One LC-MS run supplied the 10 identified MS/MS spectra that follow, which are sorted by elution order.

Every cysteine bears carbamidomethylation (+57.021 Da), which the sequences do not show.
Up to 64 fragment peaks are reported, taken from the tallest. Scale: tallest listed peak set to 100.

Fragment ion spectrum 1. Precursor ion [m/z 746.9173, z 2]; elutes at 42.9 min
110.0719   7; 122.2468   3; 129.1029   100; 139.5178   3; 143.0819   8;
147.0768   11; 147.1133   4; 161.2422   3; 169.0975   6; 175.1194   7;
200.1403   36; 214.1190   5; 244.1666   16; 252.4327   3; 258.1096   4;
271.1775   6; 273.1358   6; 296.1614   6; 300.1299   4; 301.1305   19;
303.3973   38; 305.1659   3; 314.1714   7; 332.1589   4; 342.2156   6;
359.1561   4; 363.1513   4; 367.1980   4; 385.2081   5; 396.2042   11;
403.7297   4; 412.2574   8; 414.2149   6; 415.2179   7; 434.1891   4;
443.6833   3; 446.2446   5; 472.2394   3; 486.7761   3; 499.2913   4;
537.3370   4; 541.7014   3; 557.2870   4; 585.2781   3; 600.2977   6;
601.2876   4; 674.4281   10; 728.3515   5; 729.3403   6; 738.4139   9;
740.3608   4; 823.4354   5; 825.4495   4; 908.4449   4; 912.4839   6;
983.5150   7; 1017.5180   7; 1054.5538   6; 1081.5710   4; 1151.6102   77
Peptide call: AAAKPAASSPAASPAPK [0.90]
Mods: none
Chemical formula: C65H109N19O21
Share of listed intensity explained: 47%
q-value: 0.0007
Precursor neutral mass: 1491.820 Da
Fragment matches:
129.1029 → y1-18
143.0819 → b2
147.1133 → y1
214.1190 → b3
244.1666 → y2
271.1775 → AAK internal
342.2156 → b4
412.2574 → y4
499.2913 → y5
738.4139 → y8
825.4495 → y9
912.4839 → y10
983.5150 → y11
1054.5538 → y12
1081.5710 → b13
1151.6102 → y13

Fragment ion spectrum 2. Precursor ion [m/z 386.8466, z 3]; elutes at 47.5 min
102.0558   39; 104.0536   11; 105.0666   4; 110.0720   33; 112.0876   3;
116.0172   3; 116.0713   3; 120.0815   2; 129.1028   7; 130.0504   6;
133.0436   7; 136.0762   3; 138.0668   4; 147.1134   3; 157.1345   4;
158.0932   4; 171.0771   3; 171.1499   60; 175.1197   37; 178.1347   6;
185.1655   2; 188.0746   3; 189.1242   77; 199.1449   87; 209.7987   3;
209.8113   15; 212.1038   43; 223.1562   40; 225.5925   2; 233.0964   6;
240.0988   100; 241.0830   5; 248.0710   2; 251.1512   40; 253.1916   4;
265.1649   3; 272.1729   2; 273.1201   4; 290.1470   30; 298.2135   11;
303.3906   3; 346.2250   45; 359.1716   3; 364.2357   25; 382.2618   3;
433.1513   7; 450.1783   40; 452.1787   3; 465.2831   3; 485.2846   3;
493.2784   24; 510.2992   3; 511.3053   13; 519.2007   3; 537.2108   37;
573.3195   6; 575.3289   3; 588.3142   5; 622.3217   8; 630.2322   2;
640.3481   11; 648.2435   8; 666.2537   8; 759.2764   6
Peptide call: HILEESCDR [0.99]
Mods: only the fixed ones
Chemical formula: C46H75N15O18S
Share of listed intensity explained: 45%
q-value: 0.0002
Precursor neutral mass: 1157.518 Da
Fragment matches:
102.0558 → imm. E
110.0720 → imm. H
112.0876 → imm. R-17
133.0436 → imm. C(cam)
158.0932 → y1-17
175.1197 → y1
223.1562 → a2
225.5925 → y3^2
251.1512 → b2
273.1201 → y2-17
290.1470 → y2
346.2250 → b3-18
364.2357 → b3
433.1513 → y3-17
450.1783 → y3
465.2831 → a4
493.2784 → b4
519.2007 → y4-18
537.2108 → y4
622.3217 → b5
648.2435 → y5-18
666.2537 → y5

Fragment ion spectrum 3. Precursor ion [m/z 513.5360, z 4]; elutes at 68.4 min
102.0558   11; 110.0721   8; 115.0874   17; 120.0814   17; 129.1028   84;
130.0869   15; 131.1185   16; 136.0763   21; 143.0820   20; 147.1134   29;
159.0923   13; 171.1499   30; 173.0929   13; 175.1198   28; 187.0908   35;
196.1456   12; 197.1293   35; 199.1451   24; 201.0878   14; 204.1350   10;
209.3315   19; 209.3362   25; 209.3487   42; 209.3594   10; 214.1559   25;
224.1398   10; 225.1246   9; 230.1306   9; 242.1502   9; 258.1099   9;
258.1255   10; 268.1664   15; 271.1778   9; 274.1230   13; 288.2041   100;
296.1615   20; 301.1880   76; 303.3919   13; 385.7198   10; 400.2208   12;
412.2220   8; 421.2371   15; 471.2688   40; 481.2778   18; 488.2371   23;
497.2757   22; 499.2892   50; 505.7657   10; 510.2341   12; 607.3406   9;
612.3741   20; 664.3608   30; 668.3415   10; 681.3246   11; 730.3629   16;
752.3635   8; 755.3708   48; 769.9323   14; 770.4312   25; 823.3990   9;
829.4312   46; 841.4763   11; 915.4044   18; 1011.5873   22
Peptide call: QLAAEGEAAKAPSSKLPTPGK [0.90]
Mods: none
Chemical formula: C89H151N25O30
Share of listed intensity explained: 36%
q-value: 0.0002
Precursor neutral mass: 2050.115 Da
Fragment matches:
102.0558 → imm. E
129.1028 → y1-18
130.0869 → y1-17
147.1134 → y1
204.1350 → y2
214.1559 → a2
224.1398 → b2-18
225.1246 → b2-17
242.1502 → b2
258.1099 → AEG internal
271.1778 → AAK internal
296.1615 → b3-17
301.1880 → y3
400.2208 → EAAK internal
481.2778 → y5-18
499.2892 → y5
612.3741 → y6
681.3246 → b7-18
752.3635 → b8-18
769.9323 → y16^2
770.4312 → y16^2 M+1
823.3990 → b9-18
1011.5873 → y10

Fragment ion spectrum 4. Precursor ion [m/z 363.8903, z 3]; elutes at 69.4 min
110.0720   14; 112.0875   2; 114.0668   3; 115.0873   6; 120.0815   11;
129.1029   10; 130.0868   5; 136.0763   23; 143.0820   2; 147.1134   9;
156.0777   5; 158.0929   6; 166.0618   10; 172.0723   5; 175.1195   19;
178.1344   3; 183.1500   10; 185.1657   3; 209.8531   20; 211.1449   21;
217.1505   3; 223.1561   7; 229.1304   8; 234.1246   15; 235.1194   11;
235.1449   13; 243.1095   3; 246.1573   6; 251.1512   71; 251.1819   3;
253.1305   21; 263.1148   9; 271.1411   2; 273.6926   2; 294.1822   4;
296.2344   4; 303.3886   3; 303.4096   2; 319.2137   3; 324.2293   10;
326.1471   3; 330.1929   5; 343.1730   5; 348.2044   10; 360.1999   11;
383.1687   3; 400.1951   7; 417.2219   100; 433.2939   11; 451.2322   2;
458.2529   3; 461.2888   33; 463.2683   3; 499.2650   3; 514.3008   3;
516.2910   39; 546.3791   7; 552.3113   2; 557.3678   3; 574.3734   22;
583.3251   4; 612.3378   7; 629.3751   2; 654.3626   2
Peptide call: LHPLIVGNAR [0.99]
Mods: none
Chemical formula: C49H84N16O12
Share of listed intensity explained: 67%
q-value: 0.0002
Precursor neutral mass: 1088.649 Da
Fragment matches:
110.0720 → imm. H
112.0875 → imm. R-17
158.0929 → y1-17
172.0723 → GN internal
175.1195 → y1
183.1500 → PL-28 internal
211.1449 → PL internal
223.1561 → a2
229.1304 → y2-17
235.1194 → HP internal
243.1095 → GNA internal
246.1573 → y2
251.1512 → b2
271.1411 → VGN internal
324.2293 → PLI internal
330.1929 → b3-18
343.1730 → y3-17
348.2044 → b3
360.1999 → y3
400.1951 → y4-17
417.2219 → y4
433.2939 → a4
461.2888 → b4
499.2650 → y5-17
516.2910 → y5
546.3791 → a5
574.3734 → b5
629.3751 → y6

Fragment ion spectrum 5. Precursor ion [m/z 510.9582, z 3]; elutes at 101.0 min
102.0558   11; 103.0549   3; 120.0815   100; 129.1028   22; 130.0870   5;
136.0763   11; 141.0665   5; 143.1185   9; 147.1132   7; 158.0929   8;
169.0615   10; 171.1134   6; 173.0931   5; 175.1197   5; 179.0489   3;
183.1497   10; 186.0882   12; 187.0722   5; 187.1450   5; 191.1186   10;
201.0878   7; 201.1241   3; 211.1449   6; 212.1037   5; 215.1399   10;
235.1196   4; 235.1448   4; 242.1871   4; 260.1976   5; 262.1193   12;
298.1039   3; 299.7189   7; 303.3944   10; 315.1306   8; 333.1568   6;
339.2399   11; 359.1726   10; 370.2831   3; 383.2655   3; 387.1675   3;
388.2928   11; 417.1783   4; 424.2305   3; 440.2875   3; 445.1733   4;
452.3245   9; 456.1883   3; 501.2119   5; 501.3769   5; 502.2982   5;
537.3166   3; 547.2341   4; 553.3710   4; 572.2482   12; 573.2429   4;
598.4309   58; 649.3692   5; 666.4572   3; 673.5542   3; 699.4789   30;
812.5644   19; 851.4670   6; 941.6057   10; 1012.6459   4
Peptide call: EGAFNAEITPIKLK [0.99]
Mods: none
Chemical formula: C70H115N17O21
Share of listed intensity explained: 76%
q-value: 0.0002
Precursor neutral mass: 1529.853 Da
Fragment matches:
102.0558 → a1
120.0815 → imm. F
129.1028 → y1-18
130.0870 → y1-17
147.1132 → y1
158.0929 → NA-28 internal
169.0615 → b2-18
173.0931 → AE-28 internal
183.1497 → PI-28 internal
186.0882 → NA internal
187.0722 → b2
187.1450 → IT-28 internal
201.0878 → AE internal
211.1449 → PI internal
215.1399 → IT internal
242.1871 → y2-18
260.1976 → y2
262.1193 → FN internal
299.7189 → y5^2
315.1306 → NAE internal
333.1568 → AFN internal
339.2399 → PIK internal
370.2831 → y3-18
387.1675 → b4-18
388.2928 → y3
440.2875 → TPIK internal
452.3245 → PIKL internal
501.2119 → b5-18
501.3769 → y4
572.2482 → b6-18
598.4309 → y5
699.4789 → y6
812.5644 → y7
941.6057 → y8
1012.6459 → y9

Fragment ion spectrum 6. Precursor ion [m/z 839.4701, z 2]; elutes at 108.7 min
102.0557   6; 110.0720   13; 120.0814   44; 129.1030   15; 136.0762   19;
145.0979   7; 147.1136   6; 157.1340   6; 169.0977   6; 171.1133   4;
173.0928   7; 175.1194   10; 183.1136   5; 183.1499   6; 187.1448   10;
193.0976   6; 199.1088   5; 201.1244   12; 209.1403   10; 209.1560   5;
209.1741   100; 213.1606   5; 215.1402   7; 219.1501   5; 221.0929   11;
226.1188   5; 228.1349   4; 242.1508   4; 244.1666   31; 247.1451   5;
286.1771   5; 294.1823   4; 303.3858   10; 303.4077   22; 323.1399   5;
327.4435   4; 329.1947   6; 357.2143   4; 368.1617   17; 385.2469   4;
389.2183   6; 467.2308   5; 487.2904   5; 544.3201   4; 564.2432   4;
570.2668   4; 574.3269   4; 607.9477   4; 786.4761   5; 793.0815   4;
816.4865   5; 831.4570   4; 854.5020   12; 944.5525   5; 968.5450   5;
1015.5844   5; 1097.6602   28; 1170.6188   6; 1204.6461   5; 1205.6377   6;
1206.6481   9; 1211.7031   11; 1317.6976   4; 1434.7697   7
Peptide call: GYFVNPTIVLSKDPK [0.99]
Mods: none
Chemical formula: C79H124N18O22
Share of listed intensity explained: 35%
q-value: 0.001
Precursor neutral mass: 1676.926 Da
Fragment matches:
120.0814 → imm. F
129.1030 → y1-18
136.0762 → imm. Y
147.1136 → y1
193.0976 → a2
221.0929 → b2
244.1666 → y2
368.1617 → b3
467.2308 → b4
487.2904 → y4
564.2432 → b5-17
574.3269 → y5
786.4761 → y7
1097.6602 → y10
1211.7031 → y11
1434.7697 → b13

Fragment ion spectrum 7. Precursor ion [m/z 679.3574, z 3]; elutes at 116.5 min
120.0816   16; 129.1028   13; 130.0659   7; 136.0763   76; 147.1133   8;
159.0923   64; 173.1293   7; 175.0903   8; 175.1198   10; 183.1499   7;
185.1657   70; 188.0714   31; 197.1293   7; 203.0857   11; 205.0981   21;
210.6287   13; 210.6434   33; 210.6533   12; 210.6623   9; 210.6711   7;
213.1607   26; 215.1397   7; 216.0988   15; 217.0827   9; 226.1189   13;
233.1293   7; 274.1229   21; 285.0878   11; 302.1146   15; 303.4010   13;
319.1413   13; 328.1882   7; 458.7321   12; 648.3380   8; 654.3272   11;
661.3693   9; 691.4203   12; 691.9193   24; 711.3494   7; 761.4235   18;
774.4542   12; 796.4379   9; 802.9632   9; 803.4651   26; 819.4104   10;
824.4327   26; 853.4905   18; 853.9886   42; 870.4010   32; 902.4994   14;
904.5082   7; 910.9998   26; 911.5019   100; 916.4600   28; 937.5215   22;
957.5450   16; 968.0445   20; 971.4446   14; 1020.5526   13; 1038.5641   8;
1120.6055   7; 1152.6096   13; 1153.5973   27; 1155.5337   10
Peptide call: KYELNLPVYPGNELCVK [0.90]
Mods: only the fixed ones
Chemical formula: C93H146N22O27S
Share of listed intensity explained: 16%
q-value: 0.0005
Precursor neutral mass: 2035.050 Da
Fragment matches:
129.1028 → y1-18
136.0763 → imm. Y
147.1133 → y1
458.7321 → y8^2
648.3380 → b5
761.4235 → b6
819.4104 → y7
916.4600 → y8
957.5450 → b8
1120.6055 → b9

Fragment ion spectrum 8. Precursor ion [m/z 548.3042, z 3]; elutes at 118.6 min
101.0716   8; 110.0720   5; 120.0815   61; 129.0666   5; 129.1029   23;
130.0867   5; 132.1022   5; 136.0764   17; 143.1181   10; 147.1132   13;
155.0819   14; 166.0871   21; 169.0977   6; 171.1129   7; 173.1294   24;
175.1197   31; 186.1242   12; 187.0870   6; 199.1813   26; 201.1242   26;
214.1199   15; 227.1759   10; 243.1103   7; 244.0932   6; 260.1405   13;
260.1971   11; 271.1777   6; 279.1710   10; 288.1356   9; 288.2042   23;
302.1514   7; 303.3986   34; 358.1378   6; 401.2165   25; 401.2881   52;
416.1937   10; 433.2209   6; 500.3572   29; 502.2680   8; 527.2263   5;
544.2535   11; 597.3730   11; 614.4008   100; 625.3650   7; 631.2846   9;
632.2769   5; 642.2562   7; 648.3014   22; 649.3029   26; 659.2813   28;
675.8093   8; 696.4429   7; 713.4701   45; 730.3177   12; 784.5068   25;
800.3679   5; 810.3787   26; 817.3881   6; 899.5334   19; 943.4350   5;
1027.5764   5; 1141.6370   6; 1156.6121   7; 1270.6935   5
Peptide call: LSPGFNQDAVNVILR [0.99]
Mods: none
Chemical formula: C73H119N21O22
Share of listed intensity explained: 64%
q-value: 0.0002
Precursor neutral mass: 1641.891 Da
Fragment matches:
101.0716 → imm. Q
120.0815 → imm. F
143.1181 → AV-28 internal
155.0819 → PG internal
171.1129 → AV internal
173.1294 → a2
175.1197 → y1
186.1242 → VN-28 internal
199.1813 → IL-28 internal
201.1242 → b2
214.1199 → VN internal
227.1759 → IL internal
243.1103 → NQ internal
244.0932 → QD internal
271.1777 → y2-17
288.2042 → y2
302.1514 → PGF internal
358.1378 → NQD internal
401.2881 → y3
416.1937 → PGFN internal
500.3572 → y4
502.2680 → b5
544.2535 → PGFNQ internal
597.3730 → y5-17
614.4008 → y5
659.2813 → PGFNQD internal
696.4429 → y6-17
713.4701 → y6
784.5068 → y7
899.5334 → y8
1141.6370 → y10
1270.6935 → y11-18

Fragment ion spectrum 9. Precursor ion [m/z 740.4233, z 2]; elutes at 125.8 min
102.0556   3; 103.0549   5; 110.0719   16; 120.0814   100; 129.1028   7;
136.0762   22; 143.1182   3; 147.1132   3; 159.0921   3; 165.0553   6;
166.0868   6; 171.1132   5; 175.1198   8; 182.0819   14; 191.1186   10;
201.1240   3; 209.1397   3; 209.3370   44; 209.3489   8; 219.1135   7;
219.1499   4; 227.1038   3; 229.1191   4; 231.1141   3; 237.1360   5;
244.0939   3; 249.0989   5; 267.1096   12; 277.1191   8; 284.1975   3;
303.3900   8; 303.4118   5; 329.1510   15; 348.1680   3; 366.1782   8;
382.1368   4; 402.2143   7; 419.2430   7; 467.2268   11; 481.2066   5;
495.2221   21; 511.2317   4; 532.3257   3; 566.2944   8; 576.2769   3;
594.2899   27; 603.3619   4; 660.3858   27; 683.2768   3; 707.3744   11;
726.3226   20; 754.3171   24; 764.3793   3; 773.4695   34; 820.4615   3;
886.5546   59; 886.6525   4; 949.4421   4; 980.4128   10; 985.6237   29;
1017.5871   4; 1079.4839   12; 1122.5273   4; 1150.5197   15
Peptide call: IDEHVILGALPFR [0.98]
Mods: none
Chemical formula: C69H110N18O18
Share of listed intensity explained: 61%
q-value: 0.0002
Precursor neutral mass: 1478.832 Da
Fragment matches:
102.0556 → imm. E
110.0719 → imm. H
120.0814 → imm. F
143.1182 → LG-28 internal
171.1132 → LG internal
175.1198 → y1
201.1240 → a2
209.1397 → HV-28 internal
229.1191 → b2
237.1360 → HV internal
249.0989 → EH-18 internal
267.1096 → EH internal
284.1975 → ILG internal
348.1680 → EHV-18 internal
366.1782 → EHV internal
382.1368 → DEH internal
402.2143 → y3-17
419.2430 → y3
467.2268 → a4
481.2066 → DEHV internal
495.2221 → b4
532.3257 → y4
566.2944 → a5
576.2769 → b5-18
594.2899 → b5
603.3619 → y5
660.3858 → y6
707.3744 → b6
773.4695 → y7
820.4615 → b7
886.5546 → y8
985.6237 → y9

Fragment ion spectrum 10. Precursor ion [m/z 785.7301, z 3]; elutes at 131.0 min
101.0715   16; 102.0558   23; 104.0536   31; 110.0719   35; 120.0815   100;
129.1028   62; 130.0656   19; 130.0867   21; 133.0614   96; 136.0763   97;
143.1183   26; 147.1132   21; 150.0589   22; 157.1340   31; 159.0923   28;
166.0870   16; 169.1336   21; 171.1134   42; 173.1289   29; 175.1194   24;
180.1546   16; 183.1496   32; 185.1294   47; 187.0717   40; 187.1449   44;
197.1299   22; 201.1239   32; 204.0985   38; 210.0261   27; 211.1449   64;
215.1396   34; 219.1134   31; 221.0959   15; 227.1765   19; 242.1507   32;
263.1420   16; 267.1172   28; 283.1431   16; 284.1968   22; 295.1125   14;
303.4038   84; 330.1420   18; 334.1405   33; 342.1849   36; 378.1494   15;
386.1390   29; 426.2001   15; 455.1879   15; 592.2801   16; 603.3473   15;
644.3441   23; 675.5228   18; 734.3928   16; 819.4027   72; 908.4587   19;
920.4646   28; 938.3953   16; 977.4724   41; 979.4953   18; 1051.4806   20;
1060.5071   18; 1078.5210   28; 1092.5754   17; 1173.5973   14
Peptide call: YMTLEANDLILTGTPNGADAFK [0.90]
Mods: none
Chemical formula: C104H163N25O35S
Share of listed intensity explained: 34%
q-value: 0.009
Precursor neutral mass: 2354.168 Da
Fragment matches:
102.0558 → imm. E
104.0536 → imm. M
120.0815 → imm. F
129.1028 → y1-18
130.0867 → y1-17
136.0763 → imm. Y
147.1132 → y1
267.1172 → a2
295.1125 → b2
334.1405 → DAF internal
378.1494 → b3-18
455.1879 → PNGAD internal
819.4027 → y8
938.3953 → b8
977.4724 → y10
1051.4806 → b9
1060.5071 → y11-18
1078.5210 → y11
1173.5973 → y12-18

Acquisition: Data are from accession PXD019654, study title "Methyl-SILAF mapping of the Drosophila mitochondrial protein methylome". Derived from Drosophila melanogaster. Enzyme used for proteolysis: trypsin. Note that fragmentation was by HCD.